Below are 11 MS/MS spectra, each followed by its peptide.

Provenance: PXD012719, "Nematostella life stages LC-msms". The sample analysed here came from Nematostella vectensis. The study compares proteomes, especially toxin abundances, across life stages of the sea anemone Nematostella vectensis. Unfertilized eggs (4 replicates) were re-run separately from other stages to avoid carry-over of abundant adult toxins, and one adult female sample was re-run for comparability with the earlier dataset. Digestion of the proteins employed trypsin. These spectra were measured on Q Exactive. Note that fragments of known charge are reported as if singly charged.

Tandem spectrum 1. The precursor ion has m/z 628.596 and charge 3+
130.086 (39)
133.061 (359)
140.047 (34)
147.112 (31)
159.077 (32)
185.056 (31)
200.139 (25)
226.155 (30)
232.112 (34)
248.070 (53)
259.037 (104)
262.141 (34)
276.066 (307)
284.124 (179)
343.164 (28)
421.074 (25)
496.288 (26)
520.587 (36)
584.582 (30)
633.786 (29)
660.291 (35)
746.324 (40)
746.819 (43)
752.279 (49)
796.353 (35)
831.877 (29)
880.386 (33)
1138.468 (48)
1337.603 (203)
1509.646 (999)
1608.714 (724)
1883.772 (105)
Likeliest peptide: DC[Carbamidomethyl]VGDAKEEKDC[Carbamidomethyl]NTDK
Match confidence: very high
Elemental formula: C72H118N22O33S2; Cleavages seen: 9 of 15; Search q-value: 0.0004; Order not shown by the fragments: D1-C2, G4-D5, D11-T14
Peak annotations: 130.086 (y1-NH3) | 147.112 (y1) | 200.139 (internal-AK) | 248.070 (a2) | 262.141 (y2) | 276.066 (b2) | 343.164 (internal-VGDA) | 633.786 (y10²⁺) | 660.291 (y11-H2O²⁺) | 746.324 (b7) | 746.819 (y13-NH3²⁺) | 752.279 (y6) | 796.353 (y14-NH3²⁺) | 880.386 (y7) | 1138.468 (y9) | 1337.603 (y11) | 1509.646 (y13) | 1608.714 (y14) | 1883.772 (precursor)

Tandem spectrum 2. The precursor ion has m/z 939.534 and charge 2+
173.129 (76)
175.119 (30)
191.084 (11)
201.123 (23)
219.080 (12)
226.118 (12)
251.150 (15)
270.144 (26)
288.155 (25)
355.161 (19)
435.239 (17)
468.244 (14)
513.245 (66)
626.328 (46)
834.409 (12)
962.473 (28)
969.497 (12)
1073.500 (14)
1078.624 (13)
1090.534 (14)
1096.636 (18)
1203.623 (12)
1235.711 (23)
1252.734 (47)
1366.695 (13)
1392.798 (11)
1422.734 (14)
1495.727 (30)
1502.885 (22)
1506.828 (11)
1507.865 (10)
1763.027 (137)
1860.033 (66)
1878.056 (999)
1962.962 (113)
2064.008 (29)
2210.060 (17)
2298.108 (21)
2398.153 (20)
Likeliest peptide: DFLHLPTEIVPATLRR
Match confidence: high
Elemental formula: C86H140N24O23; Cleavages seen: 5 of 15; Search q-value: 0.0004; Order not shown by the fragments: F2-L3, P6-R15
Peak annotations: 175.119 (y1) | 513.245 (b4) | 626.328 (b5) | 1235.711 (y11-NH3) | 1252.734 (y11) | 1502.885 (y13) | 1763.027 (y15) | 1878.056 (precursor)

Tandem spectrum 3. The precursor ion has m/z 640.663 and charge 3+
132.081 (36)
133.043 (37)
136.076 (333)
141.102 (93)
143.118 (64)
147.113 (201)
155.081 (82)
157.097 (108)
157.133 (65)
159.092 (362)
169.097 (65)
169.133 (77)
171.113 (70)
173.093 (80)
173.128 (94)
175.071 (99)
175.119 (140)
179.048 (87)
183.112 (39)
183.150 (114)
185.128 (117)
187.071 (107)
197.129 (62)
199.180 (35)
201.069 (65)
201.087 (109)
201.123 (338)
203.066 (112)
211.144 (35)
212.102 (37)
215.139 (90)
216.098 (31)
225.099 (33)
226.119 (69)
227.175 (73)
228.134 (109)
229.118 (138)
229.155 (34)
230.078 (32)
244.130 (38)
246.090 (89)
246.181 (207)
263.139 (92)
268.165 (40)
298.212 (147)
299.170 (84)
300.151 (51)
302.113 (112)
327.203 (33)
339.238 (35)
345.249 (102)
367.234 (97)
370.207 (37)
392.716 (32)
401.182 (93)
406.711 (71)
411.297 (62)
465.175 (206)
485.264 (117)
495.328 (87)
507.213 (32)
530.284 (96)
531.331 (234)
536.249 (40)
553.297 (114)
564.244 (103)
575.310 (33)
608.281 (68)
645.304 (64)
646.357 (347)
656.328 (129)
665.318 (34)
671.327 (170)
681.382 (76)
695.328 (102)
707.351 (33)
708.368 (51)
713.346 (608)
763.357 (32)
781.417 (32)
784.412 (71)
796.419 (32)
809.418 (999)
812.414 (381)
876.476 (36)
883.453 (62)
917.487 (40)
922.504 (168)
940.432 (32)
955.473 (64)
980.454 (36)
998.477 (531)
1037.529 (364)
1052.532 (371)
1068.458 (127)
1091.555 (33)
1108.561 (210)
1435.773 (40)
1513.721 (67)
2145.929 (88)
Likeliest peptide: DSDKPIGVADLYDWVVK
Match confidence: very high
Elemental formula: C88H134N20O28; Cleavages seen: 12 of 16; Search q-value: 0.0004; Order not shown by the fragments: D1-S2, D3-I6
Peak annotations: 136.076 (imm. Y) | 143.118 (internal-IG-CO) | 147.113 (y1) | 157.097 (internal-GV) | 159.092 (imm. W) | 171.113 (internal-IG) | 173.128 (y3²⁺) | 175.071 (a2) | 183.150 (internal-PI-CO) | 187.071 (internal-AD) | 201.123 (internal-DL-CO) | 203.066 (b2) | 211.144 (internal-PI) | 228.134 (internal-GVA) | 229.118 (internal-DL) | 229.155 (y2-NH3) | 244.130 (internal-DK) | 246.181 (y2) | 268.165 (internal-PIG) | 302.113 (internal-DW) | 339.238 (internal-KPI) | 345.249 (y3) | 367.234 (internal-PIGV) | 401.182 (internal-DWV) | 406.711 (b8²⁺) | 465.175 (internal-YDW) | 531.331 (y4) | 553.297 (internal-PIGVAD) | 564.244 (internal-YDWV) | 646.357 (y5) | 656.328 (b6) | 695.328 (b13²⁺) | 713.346 (b7) | 809.418 (y6) | 812.414 (b8) | 883.453 (b9) | 922.504 (y7) | 998.477 (b10) | 1037.529 (y8) | 1108.561 (y9)

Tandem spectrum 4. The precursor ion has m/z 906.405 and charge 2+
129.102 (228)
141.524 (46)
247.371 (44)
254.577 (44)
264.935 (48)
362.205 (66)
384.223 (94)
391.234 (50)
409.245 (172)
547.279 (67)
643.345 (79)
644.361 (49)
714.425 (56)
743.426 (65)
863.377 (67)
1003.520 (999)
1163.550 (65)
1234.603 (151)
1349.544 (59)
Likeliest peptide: SSSGC[Carbamidomethyl]VAC[Carbamidomethyl]PPGNYINTK
Match confidence: high
Elemental formula: C74H118N22O27S2; Cleavages seen: 4 of 16; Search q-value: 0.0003; Order not shown by the fragments: S1-V6, P9-I14, N15-K17
Peak annotations: 129.102 (y1-H2O) | 362.205 (y3) | 1003.520 (y9) | 1163.550 (y10) | 1234.603 (y11)

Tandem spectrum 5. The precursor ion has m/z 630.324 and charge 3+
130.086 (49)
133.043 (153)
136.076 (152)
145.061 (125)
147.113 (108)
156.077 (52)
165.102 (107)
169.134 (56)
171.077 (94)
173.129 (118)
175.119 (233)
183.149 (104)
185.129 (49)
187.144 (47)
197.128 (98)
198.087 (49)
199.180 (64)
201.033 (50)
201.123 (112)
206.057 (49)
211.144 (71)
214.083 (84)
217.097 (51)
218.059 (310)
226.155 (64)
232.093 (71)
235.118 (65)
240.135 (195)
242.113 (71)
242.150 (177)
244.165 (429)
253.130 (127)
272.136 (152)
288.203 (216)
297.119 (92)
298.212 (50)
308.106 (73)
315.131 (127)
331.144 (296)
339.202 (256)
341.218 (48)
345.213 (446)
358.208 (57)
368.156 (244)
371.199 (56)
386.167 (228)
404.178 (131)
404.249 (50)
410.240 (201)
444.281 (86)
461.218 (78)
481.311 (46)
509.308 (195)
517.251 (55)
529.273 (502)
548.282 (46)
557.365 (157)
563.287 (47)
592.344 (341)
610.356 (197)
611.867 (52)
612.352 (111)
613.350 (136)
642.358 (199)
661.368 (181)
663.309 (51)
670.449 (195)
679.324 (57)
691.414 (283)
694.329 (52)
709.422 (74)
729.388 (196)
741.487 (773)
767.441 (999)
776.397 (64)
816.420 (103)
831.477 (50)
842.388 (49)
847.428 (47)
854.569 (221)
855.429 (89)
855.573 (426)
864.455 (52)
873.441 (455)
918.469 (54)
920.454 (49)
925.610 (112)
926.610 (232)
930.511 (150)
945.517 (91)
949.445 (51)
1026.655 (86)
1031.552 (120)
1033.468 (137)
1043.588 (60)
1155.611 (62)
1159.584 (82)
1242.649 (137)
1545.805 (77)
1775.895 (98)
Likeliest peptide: PLQAVTVFC[Carbamidomethyl]GSSLGNNPK
Match confidence: very high
Elemental formula: C82H133N23O26S; Cleavages seen: 15 of 17; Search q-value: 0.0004; Order not shown by the fragments: P1-L2, G14-N15
Peak annotations: 130.086 (y1-NH3) | 133.043 (imm. C(cam)) | 147.113 (y1) | 183.149 (a2) | 211.144 (b2) | 214.083 (internal-GSS-H2O) | 226.155 (y2-H2O) | 232.093 (internal-GSS) | 244.165 (y2) | 339.202 (b3) | 358.208 (y3) | 410.240 (b4) | 481.311 (a5) | 509.308 (b5) | 529.273 (y5) | 592.344 (b6-H2O) | 610.356 (b6) | 642.358 (y6) | 691.414 (b7-H2O) | 709.422 (b7) | 729.388 (y7) | 816.420 (y8) | 855.429 (y9-H2O) | 873.441 (y9) | 1033.468 (y10)

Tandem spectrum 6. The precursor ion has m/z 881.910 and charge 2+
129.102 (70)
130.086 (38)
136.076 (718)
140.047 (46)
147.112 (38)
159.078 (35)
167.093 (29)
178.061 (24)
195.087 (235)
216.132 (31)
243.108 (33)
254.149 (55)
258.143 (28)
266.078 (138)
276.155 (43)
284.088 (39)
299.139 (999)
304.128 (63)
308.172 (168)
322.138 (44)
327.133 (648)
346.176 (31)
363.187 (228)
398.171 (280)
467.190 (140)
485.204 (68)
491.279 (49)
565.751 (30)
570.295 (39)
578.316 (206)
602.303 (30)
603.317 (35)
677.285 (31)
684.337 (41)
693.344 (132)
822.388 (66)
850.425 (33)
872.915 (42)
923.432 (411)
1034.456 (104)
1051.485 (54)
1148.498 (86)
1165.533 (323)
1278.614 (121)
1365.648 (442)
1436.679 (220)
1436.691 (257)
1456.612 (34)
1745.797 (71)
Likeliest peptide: YYASLNQTEDSKSEK
Match confidence: very high
Elemental formula: C75H115N19O30; Cleavages seen: 13 of 14; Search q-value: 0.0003; Order not shown by the fragments: none
Peak annotations: 129.102 (y1-H2O) | 130.086 (y1-NH3) | 136.076 (imm. Y) | 147.112 (y1) | 159.078 (internal-AS) | 216.132 (internal-SK) | 243.108 (internal-NQ) | 258.143 (y2-H2O) | 276.155 (y2) | 299.139 (a2) | 304.128 (internal-YAS-H2O) | 322.138 (internal-YAS) | 327.133 (b2) | 363.187 (y3) | 398.171 (b3) | 467.190 (b4-H2O) | 485.204 (b4) | 491.279 (y4) | 578.316 (y5) | 693.344 (y6) | 822.388 (y7) | 872.915 (precursor-H2O²⁺) | 923.432 (y8) | 1034.456 (y9-NH3) | 1051.485 (y9) | 1148.498 (y10-NH3) | 1165.533 (y10) | 1278.614 (y11) | 1365.648 (y12) | 1436.691 (y13)

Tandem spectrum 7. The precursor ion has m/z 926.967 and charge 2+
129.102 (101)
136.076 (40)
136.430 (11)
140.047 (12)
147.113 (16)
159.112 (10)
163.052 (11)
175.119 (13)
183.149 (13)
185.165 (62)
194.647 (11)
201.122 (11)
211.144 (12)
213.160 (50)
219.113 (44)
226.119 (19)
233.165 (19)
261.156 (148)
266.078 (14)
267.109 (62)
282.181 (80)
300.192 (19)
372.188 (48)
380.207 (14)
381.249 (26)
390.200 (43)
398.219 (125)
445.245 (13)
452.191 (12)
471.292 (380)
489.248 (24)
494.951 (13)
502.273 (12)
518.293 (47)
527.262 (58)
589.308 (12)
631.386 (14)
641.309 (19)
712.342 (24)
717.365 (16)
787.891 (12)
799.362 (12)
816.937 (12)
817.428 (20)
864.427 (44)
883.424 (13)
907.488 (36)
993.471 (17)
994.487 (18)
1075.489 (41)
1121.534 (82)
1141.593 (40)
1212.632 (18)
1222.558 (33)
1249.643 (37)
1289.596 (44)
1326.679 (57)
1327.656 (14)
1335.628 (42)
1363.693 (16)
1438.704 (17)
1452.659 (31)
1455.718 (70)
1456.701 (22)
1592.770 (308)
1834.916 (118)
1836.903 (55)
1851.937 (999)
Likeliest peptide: FLHENASFEFLKENK
Match confidence: very high
Elemental formula: C86H125N21O25; Cleavages seen: 13 of 14; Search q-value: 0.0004; Order not shown by the fragments: F1-L2
Peak annotations: 129.102 (y1-H2O) | 147.113 (y1) | 233.165 (a2) | 261.156 (b2) | 372.188 (y3-H2O) | 380.207 (b3-H2O) | 390.200 (y3) | 398.219 (b3) | 445.245 (y7-H2O²⁺) | 452.191 (internal-HENA) | 518.293 (y4) | 527.262 (b4) | 631.386 (y5) | 641.309 (b5) | 712.342 (b6) | 787.891 (b13-H2O²⁺) | 799.362 (b7) | 907.488 (y7) | 1075.489 (b9) | 1141.593 (y9) | 1212.632 (y10) | 1222.558 (b10) | 1326.679 (y11) | 1335.628 (b11) | 1438.704 (y12-NH3) | 1455.718 (y12) | 1592.770 (b13)

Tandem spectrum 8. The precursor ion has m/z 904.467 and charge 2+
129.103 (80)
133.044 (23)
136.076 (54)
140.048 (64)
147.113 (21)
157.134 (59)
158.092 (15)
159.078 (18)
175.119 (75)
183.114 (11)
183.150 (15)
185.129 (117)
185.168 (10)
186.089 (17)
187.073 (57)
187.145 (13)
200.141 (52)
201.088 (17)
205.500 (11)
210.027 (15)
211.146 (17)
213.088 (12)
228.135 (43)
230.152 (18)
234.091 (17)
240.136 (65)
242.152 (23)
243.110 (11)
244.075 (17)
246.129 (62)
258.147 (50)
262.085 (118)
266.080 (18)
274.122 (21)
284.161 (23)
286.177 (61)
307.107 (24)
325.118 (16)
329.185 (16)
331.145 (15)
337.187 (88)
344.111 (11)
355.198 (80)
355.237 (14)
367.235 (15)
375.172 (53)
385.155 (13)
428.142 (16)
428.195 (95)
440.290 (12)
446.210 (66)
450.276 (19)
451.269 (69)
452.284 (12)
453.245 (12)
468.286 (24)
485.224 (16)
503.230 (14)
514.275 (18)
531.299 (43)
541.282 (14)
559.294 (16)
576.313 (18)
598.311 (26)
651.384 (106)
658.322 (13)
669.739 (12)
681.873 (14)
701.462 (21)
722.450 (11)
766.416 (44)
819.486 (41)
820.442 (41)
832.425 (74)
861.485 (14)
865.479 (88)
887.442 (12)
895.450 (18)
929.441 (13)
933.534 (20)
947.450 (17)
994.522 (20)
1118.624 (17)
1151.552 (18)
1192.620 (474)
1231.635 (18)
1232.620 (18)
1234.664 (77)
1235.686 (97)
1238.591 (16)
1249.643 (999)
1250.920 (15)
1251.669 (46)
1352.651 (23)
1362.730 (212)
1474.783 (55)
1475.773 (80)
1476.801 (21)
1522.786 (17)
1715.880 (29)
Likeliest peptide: ALTC[Carbamidomethyl]IGPTEVDTVYLR
Match confidence: very high
Elemental formula: C79H130N20O26S; Cleavages seen: 11 of 15; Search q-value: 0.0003; Order not shown by the fragments: A1-L2, P7-T8, T12-V13, Y14-L15
Peak annotations: 133.044 (imm. C(cam)) | 136.076 (imm. Y) | 157.134 (a2) | 158.092 (y1-NH3) | 175.119 (y1) | 185.129 (b2) | 234.091 (internal-TC[Carbamidomethyl]-CO) | 244.075 (internal-TC[Carbamidomethyl]-H2O) | 246.129 (internal-C[Carbamidomethyl]I-CO) | 262.085 (internal-TC[Carbamidomethyl]) | 274.122 (internal-C[Carbamidomethyl]I) | 286.177 (b3) | 331.145 (internal-C[Carbamidomethyl]IG) | 375.172 (internal-LTC[Carbamidomethyl]) | 428.195 (b4-H2O) | 446.210 (b4) | 451.269 (y3) | 531.299 (a5) | 541.282 (b5-H2O) | 559.294 (b5) | 598.311 (b6-H2O) | 651.384 (y5) | 681.873 (y12²⁺) | 766.416 (y6) | 865.479 (y7) | 994.522 (y8) | 1192.620 (y10) | 1231.635 (y11-H2O) | 1232.620 (y11-NH3) | 1249.643 (y11) | 1362.730 (y12)

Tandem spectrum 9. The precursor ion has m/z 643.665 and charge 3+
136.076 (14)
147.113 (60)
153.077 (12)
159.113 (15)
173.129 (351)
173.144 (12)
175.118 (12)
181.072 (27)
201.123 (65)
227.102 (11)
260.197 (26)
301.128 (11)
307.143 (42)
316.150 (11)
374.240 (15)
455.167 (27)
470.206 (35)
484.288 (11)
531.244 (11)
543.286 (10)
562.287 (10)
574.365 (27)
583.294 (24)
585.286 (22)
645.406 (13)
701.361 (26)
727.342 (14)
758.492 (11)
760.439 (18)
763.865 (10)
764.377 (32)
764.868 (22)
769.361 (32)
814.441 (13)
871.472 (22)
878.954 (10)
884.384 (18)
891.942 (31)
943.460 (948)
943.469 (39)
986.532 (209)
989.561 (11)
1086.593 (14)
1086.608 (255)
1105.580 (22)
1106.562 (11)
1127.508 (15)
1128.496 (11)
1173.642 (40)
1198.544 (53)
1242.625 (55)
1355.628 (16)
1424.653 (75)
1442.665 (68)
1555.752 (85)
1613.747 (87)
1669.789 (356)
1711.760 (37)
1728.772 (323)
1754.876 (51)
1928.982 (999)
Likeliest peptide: SVRAEREDPEWSLNIK
Match confidence: very high
Elemental formula: C83H133N25O28; Cleavages seen: 8 of 15; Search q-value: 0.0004; Order not shown by the fragments: S1-E5, R6-D8, P9-E10
Peak annotations: 147.113 (y1) | 159.113 (a2) | 173.129 (internal-SL-CO) | 201.123 (internal-SL) | 227.102 (internal-PE) | 260.197 (y2) | 374.240 (y3) | 543.286 (b5) | 585.286 (b10²⁺) | 727.342 (internal-PEWSLN) | 760.439 (y6) | 871.472 (y7-H2O) | 891.942 (b15²⁺) | 943.460 (b8) | 986.532 (y8) | 1355.628 (b11) | 1424.653 (b12-H2O) | 1442.665 (b12) | 1555.752 (b13) | 1669.789 (b14) | 1928.982 (precursor)

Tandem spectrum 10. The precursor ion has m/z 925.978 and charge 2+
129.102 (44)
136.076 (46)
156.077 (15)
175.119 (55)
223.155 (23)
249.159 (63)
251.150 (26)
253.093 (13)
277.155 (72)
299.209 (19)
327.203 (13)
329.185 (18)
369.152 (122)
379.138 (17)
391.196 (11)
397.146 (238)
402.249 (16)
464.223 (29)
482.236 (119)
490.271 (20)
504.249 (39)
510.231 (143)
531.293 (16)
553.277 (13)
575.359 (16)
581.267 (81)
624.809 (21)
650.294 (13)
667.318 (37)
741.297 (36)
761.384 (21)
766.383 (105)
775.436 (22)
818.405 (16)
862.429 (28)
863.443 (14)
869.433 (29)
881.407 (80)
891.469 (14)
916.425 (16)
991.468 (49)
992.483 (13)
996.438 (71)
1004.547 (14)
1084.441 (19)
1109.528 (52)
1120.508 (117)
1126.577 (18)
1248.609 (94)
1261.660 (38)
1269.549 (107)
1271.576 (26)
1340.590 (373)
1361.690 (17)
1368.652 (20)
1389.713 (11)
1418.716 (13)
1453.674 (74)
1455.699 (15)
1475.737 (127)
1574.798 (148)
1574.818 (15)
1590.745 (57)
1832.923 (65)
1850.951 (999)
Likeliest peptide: LYVGGLKEETTEENIR
Match confidence: very high
Elemental formula: C80H131N21O29; Cleavages seen: 13 of 15; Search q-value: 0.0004; Order not shown by the fragments: T11-E12, N14-I15
Peak annotations: 136.076 (imm. Y) | 175.119 (y1) | 249.159 (a2) | 277.155 (b2) | 299.209 (internal-GLK) | 327.203 (internal-VGGL) | 402.249 (y3) | 490.271 (b5) | 531.293 (y4) | 624.809 (y10²⁺) | 761.384 (y6) | 862.429 (y7) | 869.433 (y15²⁺) | 991.468 (y8) | 1120.508 (y9) | 1248.609 (y10) | 1361.690 (y11) | 1418.716 (y12) | 1475.737 (y13) | 1574.798 (y14) | 1850.951 (precursor)

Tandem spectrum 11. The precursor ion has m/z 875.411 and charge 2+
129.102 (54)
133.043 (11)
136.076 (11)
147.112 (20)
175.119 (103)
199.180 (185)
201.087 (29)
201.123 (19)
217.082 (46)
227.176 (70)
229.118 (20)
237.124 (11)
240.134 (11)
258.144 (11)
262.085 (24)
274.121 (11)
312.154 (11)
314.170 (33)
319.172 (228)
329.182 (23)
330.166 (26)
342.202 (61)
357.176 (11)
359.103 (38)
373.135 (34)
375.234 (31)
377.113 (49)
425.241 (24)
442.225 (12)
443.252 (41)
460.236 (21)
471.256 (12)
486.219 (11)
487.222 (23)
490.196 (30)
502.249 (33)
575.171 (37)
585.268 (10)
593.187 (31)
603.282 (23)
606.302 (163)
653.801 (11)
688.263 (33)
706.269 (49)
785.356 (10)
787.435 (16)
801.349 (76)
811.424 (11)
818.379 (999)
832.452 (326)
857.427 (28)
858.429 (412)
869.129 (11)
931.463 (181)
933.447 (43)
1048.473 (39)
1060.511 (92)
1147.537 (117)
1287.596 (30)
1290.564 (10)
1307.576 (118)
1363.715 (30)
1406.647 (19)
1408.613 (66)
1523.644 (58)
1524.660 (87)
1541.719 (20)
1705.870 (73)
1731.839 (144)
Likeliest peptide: LIDTC[Carbamidomethyl]SEIPDC[Carbamidomethyl]ASIR
Match confidence: very high
Elemental formula: C71H120N20O27S2; Cleavages seen: 10 of 14; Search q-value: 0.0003; Order not shown by the fragments: P9-D10, C11-A12, S13-I14
Peak annotations: 133.043 (imm. C(cam)) | 175.119 (y1) | 199.180 (a2) | 201.123 (internal-SI) | 217.082 (internal-DT) | 227.176 (b2) | 229.118 (internal-ID) | 262.085 (internal-TC[Carbamidomethyl]) | 312.154 (internal-IDT-H2O) | 330.166 (internal-IDT) | 342.202 (b3) | 359.103 (internal-DTC[Carbamidomethyl]-H2O) | 375.234 (y3) | 377.113 (internal-DTC[Carbamidomethyl]) | 425.241 (b4-H2O) | 443.252 (b4) | 490.196 (internal-IDTC[Carbamidomethyl]) | 585.268 (b5-H2O) | 603.282 (b5) | 606.302 (y5) | 801.349 (b7-H2O) | 818.379 (y7) | 931.463 (y8) | 1060.511 (y9) | 1147.537 (y10) | 1290.564 (y11-NH3) | 1307.576 (y11) | 1408.613 (y12) | 1523.644 (y13)